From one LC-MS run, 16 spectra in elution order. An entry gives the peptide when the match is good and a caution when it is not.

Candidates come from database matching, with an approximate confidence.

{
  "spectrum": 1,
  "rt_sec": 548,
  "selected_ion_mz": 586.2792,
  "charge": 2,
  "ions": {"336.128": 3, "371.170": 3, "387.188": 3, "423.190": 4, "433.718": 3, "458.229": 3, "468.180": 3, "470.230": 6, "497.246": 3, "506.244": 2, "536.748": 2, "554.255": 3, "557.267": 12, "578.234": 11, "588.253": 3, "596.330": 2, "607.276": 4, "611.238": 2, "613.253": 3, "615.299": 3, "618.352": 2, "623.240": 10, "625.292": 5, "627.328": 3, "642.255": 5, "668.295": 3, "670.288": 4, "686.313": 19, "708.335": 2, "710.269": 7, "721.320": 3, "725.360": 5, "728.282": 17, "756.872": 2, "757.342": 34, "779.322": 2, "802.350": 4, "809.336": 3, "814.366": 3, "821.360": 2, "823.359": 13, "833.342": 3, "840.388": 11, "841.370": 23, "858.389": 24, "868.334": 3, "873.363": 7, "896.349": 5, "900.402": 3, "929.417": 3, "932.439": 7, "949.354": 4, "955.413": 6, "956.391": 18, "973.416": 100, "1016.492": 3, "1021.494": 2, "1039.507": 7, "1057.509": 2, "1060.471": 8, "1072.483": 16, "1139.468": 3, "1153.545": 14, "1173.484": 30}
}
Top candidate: VVDTAESHSLN (0.99)
Modified residues: none; Elemental formula: C48H78N14O20; Intensity explained: 55%; Bond coverage: 8 of 10; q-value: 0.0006; Stretches of unproven order: H8-L10
Fragment matches:
973.416: y9
757.342: y7
858.389: y8
841.370: y8-NH3
686.313: y6
956.391: y9-NH3
1072.483: y10
557.267: y5
840.388: y8-H2O
1039.507: b10
955.413: y9-H2O
470.230: y4
387.188: int. VDTA
668.295: y6-H2O
615.299: b6
536.748: y10²⁺
1021.494: b10-H2O

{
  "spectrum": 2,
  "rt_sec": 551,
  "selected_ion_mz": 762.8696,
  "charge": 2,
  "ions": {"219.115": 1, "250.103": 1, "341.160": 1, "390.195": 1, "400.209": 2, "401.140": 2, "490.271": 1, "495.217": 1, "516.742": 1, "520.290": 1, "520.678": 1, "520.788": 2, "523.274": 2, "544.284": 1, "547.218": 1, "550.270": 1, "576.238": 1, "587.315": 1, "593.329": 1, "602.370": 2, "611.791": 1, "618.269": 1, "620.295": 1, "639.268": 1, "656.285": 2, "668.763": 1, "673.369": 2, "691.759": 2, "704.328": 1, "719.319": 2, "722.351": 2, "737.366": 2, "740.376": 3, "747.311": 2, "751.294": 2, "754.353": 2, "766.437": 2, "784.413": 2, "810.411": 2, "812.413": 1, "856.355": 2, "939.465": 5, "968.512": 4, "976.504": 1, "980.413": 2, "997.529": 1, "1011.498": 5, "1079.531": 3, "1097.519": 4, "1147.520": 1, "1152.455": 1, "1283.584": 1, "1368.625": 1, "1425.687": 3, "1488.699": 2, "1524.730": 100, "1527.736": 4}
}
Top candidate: VNDVSAEHEQALGR (0.70); else none of these (0.30)
Fragment matches:
939.465: y8
1097.519: y10
1425.687: y13
1079.531: y10-H2O
754.353: parent-NH3²⁺
810.411: y7
673.369: y6
704.328: y13-H2O²⁺

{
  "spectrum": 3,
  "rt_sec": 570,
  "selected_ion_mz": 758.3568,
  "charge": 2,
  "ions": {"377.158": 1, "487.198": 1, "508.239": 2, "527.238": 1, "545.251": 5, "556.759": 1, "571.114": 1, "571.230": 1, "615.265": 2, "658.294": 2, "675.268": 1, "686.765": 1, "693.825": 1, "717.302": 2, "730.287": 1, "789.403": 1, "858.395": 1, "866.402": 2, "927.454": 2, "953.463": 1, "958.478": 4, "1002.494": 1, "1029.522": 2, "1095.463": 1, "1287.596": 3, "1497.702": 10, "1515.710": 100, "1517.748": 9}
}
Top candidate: Q[Deamidated]VEEAGDKLPADDK (0.90)
Modified residues: deamidation on Q1; Elemental formula: C63H102N16O27; Intensity explained: 75%; Bond coverage: 7 of 13; Stretches of unproven order: Q1-V2, P10-K14
Fragment matches:
1515.710: parent
545.251: y5
958.478: y9
1287.596: y12
1029.522: y10
615.265: b6
730.287: b7
487.198: b4
953.463: b9-H2O
858.395: b8
527.238: y5-H2O

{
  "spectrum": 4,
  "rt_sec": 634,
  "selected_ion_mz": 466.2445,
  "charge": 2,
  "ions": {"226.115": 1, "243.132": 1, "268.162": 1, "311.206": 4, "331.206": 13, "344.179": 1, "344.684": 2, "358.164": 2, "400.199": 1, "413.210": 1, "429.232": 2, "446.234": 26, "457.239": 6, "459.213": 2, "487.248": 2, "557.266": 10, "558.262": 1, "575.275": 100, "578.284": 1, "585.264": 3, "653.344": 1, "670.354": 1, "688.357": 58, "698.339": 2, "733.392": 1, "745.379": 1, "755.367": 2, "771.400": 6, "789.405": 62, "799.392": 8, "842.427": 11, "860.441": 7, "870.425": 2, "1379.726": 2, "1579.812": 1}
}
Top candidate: AATLEDVGR (0.99)
Modified residues: none; Elemental formula: C38H66N12O15; Intensity explained: 89%; Bond coverage: 6 of 8; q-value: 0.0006; Stretches of unproven order: V7-R9
Fragment matches:
575.275: y5
789.405: y7
688.357: y6
446.234: y4
331.206: y3
842.427: y8-H2O
557.266: y5-H2O
860.441: y8
457.239: parent-H2O²⁺
771.400: y7-H2O
344.684: y6²⁺
344.179: int. TLE
226.115: b3-H2O
670.354: y6-H2O
243.132: int. LE

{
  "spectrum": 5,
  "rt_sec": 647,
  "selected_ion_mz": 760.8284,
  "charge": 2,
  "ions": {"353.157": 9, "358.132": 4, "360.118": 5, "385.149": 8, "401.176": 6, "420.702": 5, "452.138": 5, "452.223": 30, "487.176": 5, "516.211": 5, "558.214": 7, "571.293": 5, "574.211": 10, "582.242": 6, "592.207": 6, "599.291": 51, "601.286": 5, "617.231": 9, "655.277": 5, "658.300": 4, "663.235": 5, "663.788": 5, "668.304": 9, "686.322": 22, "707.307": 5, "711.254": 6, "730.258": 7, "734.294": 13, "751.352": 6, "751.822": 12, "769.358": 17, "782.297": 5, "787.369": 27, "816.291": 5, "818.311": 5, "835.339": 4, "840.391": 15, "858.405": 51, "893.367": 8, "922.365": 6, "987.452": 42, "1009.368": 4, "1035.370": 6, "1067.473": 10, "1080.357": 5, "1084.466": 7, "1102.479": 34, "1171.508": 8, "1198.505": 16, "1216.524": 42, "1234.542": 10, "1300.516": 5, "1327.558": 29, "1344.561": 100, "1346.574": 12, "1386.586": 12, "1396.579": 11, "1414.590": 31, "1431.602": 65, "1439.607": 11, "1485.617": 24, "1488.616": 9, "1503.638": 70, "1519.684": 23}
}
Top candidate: HSQVFSTAEDNQSA (0.99)
Modified residues: none; Elemental formula: C62H93N19O26; Intensity explained: 67%; Bond coverage: 11 of 13; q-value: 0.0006; Stretches of unproven order: H1-Q3
Fragment matches:
1344.561: b12
1431.602: b13
599.291: b5
858.405: b8
1216.524: b11
987.452: b9
1102.479: b10
1414.590: b13-NH3
452.223: b4
1327.558: b12-NH3
787.369: b7
686.322: b6
769.358: b7-H2O
1198.505: b11-H2O
840.391: b8-H2O
734.294: y7
751.822: parent-H2O²⁺
353.157: b3
668.304: b6-H2O
1084.466: b10-H2O
401.176: y4-H2O
922.365: y9
487.176: int. EDNQ
663.788: b12-H2O²⁺
571.293: a5
420.702: b8-H2O²⁺
818.311: y8-NH3
707.307: b13-H2O²⁺
516.211: y5-H2O
358.132: int. DNQ
835.339: y8

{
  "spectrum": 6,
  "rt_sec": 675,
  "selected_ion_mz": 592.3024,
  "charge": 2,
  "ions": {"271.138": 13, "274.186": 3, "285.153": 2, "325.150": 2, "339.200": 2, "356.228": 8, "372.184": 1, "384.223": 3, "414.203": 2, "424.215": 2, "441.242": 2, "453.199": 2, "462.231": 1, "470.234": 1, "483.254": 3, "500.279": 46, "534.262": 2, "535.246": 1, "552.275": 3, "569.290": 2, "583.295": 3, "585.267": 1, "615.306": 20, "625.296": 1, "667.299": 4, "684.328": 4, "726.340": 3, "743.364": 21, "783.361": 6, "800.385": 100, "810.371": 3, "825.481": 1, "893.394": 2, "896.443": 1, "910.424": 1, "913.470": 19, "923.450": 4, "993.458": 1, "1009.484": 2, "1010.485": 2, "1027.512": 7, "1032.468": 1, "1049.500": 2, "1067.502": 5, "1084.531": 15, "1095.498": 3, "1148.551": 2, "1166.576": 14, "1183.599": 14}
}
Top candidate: VGNLGQDPEVR (0.99)
Modified residues: none; Elemental formula: C49H82N16O18; Intensity explained: 87%; Bond coverage: 9 of 10; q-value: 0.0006; Stretches of unproven order: P8-E9
Fragment matches:
800.385: y7
500.279: y4
743.364: y6
615.306: y5
913.470: y8
1084.531: y10
1183.599: parent
271.138: b3
356.228: a4
1027.512: y9
783.361: y7-NH3
1067.502: y10-NH3
667.299: b7-NH3
684.328: b7
384.223: b4
726.340: y6-NH3
274.186: y2
583.295: parent-H2O²⁺
483.254: y4-NH3
552.275: b6-NH3
1010.485: y9-NH3
441.242: b5
424.215: b5-NH3
285.153: int. GNL
534.262: y10-NH3²⁺
893.394: b9-NH3
1009.484: b10
910.424: b9
896.443: y8-NH3
372.184: y6²⁺

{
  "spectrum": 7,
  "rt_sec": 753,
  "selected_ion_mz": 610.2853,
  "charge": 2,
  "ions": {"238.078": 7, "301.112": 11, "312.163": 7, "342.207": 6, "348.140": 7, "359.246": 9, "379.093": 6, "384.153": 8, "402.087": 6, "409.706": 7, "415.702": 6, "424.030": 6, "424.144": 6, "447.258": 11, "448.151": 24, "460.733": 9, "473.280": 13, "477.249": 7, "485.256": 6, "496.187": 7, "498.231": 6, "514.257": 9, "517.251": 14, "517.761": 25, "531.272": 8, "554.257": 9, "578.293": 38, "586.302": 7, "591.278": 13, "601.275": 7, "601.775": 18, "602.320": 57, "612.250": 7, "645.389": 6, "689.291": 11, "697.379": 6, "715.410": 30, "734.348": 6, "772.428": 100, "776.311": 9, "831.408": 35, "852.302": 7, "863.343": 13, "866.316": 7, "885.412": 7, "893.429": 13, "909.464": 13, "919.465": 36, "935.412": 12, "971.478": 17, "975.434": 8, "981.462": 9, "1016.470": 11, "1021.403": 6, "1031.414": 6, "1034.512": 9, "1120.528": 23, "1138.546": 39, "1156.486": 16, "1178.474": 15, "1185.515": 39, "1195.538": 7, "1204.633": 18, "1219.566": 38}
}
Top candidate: GENM[Oxidation]GLENLAR (0.99)
Modified residues: oxidation on M4; Elemental formula: C48H82N16O19S; Intensity explained: 46%; Bond coverage: 7 of 10; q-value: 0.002; Stretches of unproven order: G1-E2, L9-R11
Fragment matches:
772.428: y7
602.320: y5
578.293: parent-CH4SO²⁺
1219.566: parent
919.465: y8
715.410: y6
448.151: b4
601.775: parent-NH3²⁺
517.251: y9²⁺
473.280: y4
1016.470: y9-NH3
301.112: b3
981.462: b10-CH4SO
359.246: y3
554.257: b6-CH4SO
384.153: b4-CH4SO
601.275: parent-H2O²⁺
485.256: y9-CH4SO²⁺
342.207: y3-NH3

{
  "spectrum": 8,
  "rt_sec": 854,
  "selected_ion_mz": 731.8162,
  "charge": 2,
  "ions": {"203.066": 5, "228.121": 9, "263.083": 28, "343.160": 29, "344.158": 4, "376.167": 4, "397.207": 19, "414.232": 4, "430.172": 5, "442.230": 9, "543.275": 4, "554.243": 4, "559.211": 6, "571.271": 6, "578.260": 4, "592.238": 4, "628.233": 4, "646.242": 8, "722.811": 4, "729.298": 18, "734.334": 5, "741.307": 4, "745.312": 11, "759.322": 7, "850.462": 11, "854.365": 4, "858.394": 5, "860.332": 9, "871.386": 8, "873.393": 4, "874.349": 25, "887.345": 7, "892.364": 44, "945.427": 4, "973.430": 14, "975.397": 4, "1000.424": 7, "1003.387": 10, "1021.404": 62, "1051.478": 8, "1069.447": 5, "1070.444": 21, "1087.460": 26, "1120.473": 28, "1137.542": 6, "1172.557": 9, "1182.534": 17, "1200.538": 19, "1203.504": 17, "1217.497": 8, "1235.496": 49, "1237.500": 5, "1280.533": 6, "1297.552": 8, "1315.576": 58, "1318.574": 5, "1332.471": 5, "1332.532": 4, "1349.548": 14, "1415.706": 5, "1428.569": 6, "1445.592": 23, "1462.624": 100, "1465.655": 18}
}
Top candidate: LNDVEYHESIDE (0.99)
Modified residues: none; Elemental formula: C62H91N15O26; Intensity explained: 74%; Bond coverage: 11 of 11; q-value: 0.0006; Stretches of unproven order: none
Fragment matches:
1462.624: parent
1021.404: y8
1315.576: b11
1235.496: y10
892.364: y7
343.160: b3
1120.473: y9
263.083: y2
1087.460: b9
874.349: y7-H2O
1070.444: b9-NH3
1200.538: b10
729.298: y6
1182.534: b10-H2O
1349.548: y11
1003.387: y8-H2O
1172.557: a10
442.230: b4
1217.497: y10-H2O
1297.552: b11-H2O
871.386: b7
1000.424: b8
571.271: b5
559.211: int. EYHE
734.334: b6
430.172: int. EYH
1069.447: b9-H2O
722.811: parent-H2O²⁺
414.232: a4
592.238: y5
376.167: y3
854.365: b7-NH3
543.275: a5
1332.532: y11-NH3
554.243: b5-NH3

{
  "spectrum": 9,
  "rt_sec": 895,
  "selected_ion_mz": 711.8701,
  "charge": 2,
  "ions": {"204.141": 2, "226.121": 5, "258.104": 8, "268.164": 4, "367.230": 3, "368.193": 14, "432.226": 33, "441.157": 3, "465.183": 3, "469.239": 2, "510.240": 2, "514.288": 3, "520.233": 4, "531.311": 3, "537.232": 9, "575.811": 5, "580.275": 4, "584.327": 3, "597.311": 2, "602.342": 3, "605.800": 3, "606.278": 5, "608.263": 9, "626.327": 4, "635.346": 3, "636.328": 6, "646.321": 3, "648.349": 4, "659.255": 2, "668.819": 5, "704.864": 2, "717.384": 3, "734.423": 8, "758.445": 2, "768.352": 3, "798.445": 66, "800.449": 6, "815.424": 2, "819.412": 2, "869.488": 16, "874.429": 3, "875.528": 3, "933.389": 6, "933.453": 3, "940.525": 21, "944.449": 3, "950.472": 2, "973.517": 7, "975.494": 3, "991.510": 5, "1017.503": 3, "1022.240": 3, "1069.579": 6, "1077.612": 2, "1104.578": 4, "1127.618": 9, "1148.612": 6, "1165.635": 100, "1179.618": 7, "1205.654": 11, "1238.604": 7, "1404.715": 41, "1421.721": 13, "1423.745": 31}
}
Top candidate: QEPQAAPVAVPMGK (0.90)
Modified residues: none; Elemental formula: C62H103N17O19S; Intensity explained: 54%; Bond coverage: 6 of 13; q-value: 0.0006; Stretches of unproven order: Q1-E2, P3-Q4, P7-V8, A9-V10, P11-K14
Fragment matches:
1165.635: y12
798.445: y8
432.226: y4
940.525: y10
869.488: y9
368.193: int. PQAA
537.232: b5-NH3
608.263: b6-NH3
258.104: b2
973.517: b10-H2O
1148.612: y12-NH3
991.510: b10
268.164: int. APV
367.230: int. PVAV
602.342: y6
874.429: b9-H2O

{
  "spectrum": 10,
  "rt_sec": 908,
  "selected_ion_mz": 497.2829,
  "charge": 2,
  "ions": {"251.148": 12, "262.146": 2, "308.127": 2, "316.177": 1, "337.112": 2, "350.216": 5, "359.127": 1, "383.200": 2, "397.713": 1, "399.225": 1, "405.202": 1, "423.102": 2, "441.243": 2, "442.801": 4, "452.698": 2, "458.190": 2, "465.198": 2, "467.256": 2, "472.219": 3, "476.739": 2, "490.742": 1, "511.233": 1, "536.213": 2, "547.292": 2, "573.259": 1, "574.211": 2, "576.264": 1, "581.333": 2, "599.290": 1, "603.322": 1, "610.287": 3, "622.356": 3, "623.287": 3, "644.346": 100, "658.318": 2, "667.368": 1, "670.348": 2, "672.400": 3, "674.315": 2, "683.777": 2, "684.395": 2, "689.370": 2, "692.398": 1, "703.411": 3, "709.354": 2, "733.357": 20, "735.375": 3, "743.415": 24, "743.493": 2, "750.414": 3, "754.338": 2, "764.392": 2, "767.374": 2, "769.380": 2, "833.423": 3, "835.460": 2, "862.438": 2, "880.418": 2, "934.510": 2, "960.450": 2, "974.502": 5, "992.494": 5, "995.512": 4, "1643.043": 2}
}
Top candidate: IHVPFAPGR (0.35); else none of these (0.65)
Fragment matches:
644.346: y6
743.415: y7
251.148: b2
350.216: b3
383.200: y4-NH3
547.292: y5

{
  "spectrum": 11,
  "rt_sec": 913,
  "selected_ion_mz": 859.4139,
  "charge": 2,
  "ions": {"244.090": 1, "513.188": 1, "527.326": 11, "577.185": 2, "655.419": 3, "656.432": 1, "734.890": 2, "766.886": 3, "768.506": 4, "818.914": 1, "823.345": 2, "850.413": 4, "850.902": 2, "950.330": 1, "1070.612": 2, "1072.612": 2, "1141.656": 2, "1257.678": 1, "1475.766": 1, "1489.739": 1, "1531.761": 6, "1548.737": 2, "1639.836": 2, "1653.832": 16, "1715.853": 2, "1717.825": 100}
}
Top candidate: ADGAM[Oxidation]DAGNMLKPALAR (0.90)
Modified residues: oxidation on M5; Elemental formula: C70H120N22O24S2; Intensity explained: 79%; Bond coverage: 7 of 16; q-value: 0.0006; Stretches of unproven order: A1-D2, A4-D6, G8-M10, P13-R17
Fragment matches:
1717.825: parent
527.326: y5
1531.761: y15
850.413: parent-H2O²⁺
768.506: y7
655.419: y6
1141.656: y11
577.185: b6
1070.612: y10
850.902: parent-NH3²⁺
950.330: b10
244.090: b3
513.188: b6-CH4SO

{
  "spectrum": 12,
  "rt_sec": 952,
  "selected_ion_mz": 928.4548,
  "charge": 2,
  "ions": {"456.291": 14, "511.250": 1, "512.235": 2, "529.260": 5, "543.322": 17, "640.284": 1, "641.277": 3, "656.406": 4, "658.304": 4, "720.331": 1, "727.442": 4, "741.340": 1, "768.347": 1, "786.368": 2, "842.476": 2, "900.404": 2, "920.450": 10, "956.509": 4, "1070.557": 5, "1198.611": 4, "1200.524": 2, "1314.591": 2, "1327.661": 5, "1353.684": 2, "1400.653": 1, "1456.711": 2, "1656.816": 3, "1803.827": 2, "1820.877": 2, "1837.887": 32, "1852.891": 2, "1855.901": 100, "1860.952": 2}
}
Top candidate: QASLEEQNNDALSPAIR (0.99)
Modified residues: none; Elemental formula: C76H126N24O30; Intensity explained: 78%; Bond coverage: 11 of 16; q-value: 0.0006; Stretches of unproven order: Q1-A2, S3-L4, P14-R17
Fragment matches:
1855.901: parent
543.322: y5
456.291: y4
1070.557: y10
1327.661: y12
529.260: b5
956.509: y9
656.406: y6
658.304: b6
727.442: y7
1198.611: y11
1656.816: y15
641.277: b6-NH3
1456.711: y13
786.368: b7
512.235: b5-NH3
1200.524: b11
842.476: y8
900.404: b8
1400.653: b13
768.347: b7-H2O
640.284: b6-H2O
720.331: y13-NH3²⁺
511.250: b5-H2O

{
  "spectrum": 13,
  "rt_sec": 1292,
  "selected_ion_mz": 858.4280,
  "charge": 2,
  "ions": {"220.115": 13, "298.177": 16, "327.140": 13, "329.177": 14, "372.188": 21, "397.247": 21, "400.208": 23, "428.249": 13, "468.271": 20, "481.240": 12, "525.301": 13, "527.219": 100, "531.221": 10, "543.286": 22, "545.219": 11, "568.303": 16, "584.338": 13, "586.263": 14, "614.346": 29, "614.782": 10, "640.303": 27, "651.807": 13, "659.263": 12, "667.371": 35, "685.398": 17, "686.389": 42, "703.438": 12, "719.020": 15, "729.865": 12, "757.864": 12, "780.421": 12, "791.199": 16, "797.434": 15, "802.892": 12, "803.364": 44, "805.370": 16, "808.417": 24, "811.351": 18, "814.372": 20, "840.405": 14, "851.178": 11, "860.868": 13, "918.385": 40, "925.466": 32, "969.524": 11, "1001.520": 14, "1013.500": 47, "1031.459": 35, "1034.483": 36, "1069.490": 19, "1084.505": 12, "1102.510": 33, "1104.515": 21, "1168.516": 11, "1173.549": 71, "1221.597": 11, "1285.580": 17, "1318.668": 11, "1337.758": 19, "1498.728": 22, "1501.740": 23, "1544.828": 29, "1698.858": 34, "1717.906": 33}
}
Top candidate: ITTVQAAIDYIN[Deamidated]GHQA (0.80); else ITTVQAAIDYINGHQ[Deamidated]A (0.15)
Fragment matches for the first candidate:
527.219: y5
1173.549: y11
803.364: y7
918.385: y8
1031.459: y9
667.371: b7-H2O
1102.510: y10
614.346: b6
640.303: y6
1501.740: y14
1498.728: b14
397.247: b4-H2O
298.177: b3-H2O
525.301: b5-H2O
1084.505: y10-H2O

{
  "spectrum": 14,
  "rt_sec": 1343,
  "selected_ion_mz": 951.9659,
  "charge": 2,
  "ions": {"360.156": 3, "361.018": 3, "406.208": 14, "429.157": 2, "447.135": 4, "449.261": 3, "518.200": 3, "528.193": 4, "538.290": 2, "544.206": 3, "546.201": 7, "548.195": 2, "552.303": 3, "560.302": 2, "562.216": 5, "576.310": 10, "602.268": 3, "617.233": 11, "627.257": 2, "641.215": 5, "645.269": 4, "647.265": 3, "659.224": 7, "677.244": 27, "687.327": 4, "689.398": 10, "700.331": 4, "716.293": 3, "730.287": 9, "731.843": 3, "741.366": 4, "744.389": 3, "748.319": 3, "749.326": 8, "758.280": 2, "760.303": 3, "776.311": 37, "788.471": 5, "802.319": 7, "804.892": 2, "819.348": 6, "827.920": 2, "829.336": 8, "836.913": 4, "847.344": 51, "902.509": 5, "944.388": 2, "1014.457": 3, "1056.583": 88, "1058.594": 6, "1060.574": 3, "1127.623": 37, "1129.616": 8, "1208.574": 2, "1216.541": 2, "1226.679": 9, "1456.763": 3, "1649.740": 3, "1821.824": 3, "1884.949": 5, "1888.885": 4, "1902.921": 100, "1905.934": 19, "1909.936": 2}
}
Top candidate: MVESDDVAPGNVLGIMQK (0.99)
Modified residues: none; Elemental formula: C80H135N21O28S2; Intensity explained: 72%; Bond coverage: 13 of 17; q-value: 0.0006; Stretches of unproven order: M1-V2, G14-I15, M16-K18
Fragment matches:
1902.921: parent
1056.583: y10
847.344: b8
776.311: b7
1127.623: y11
677.244: b6
406.208: y3
576.310: y5
689.398: y6
1226.679: y12
829.336: b8-H2O
659.224: b6-H2O
819.348: a8
788.471: y7
562.216: b5
902.509: y8
447.135: int. ESDD
836.913: y16²⁺
1456.763: y14
360.156: b3
748.319: a7
544.206: b5-H2O
944.388: b9
827.920: y16-H2O²⁺

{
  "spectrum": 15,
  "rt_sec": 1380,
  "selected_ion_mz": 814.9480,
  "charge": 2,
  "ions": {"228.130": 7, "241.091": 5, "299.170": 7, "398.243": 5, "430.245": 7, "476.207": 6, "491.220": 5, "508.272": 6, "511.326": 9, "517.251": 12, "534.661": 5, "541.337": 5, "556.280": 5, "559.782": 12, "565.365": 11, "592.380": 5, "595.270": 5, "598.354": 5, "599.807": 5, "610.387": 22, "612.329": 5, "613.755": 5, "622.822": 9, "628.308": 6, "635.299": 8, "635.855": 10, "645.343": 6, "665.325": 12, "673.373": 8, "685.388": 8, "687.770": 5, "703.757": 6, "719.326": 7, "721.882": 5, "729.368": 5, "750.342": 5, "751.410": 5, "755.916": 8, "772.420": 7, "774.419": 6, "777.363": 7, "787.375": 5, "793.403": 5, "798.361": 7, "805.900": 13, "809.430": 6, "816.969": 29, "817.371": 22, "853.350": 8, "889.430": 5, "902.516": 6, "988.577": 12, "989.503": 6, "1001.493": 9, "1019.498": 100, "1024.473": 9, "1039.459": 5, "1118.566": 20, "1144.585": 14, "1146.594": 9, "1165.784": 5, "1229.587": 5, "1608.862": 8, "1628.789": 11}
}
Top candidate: GLVIQVPEYLSPGEK (0.60); else none of these (0.40)
Fragment matches:
1019.498: y9
610.387: b6
1118.566: y10
559.782: y10²⁺
1001.493: y9-H2O
612.329: y6-H2O
793.403: y7
1229.587: y11-NH3
592.380: b6-H2O

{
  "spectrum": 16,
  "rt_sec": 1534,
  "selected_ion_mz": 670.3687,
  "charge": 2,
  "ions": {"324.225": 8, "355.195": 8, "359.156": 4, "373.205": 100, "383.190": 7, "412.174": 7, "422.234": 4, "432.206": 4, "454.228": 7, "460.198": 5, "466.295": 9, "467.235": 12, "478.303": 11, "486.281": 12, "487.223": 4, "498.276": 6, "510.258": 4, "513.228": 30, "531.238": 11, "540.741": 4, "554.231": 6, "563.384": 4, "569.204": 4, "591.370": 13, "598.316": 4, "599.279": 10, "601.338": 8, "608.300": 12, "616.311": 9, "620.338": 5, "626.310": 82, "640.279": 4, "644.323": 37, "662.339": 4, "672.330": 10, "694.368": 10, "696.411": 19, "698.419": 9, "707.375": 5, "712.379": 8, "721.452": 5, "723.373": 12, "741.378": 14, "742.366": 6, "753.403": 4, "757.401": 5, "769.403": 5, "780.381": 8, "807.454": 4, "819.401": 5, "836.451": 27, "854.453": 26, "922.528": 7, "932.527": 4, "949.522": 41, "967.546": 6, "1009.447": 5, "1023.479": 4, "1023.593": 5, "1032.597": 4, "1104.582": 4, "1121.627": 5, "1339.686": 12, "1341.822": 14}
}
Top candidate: AATEGTIPLIPGIS (0.85); else none of these (0.15)
Modified residues: none; Elemental formula: C60H102N14O20; Intensity explained: 56%; Bond coverage: 6 of 13; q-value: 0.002; Stretches of unproven order: A1-T6, P11-G12, I13-S14
Fragment matches:
373.205: y4
626.310: b7-H2O
949.522: b10-H2O
644.323: b7
513.228: b6-H2O
836.451: b9-H2O
854.453: b9
741.378: b8
723.373: b8-H2O
531.238: b6
478.303: int. PLIPG
324.225: int. IPL
355.195: y4-H2O
967.546: b10
1121.627: b12
359.156: int. ATEG

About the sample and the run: Enzyme used for proteolysis: trypsin. Instrument | timsTOF Pro.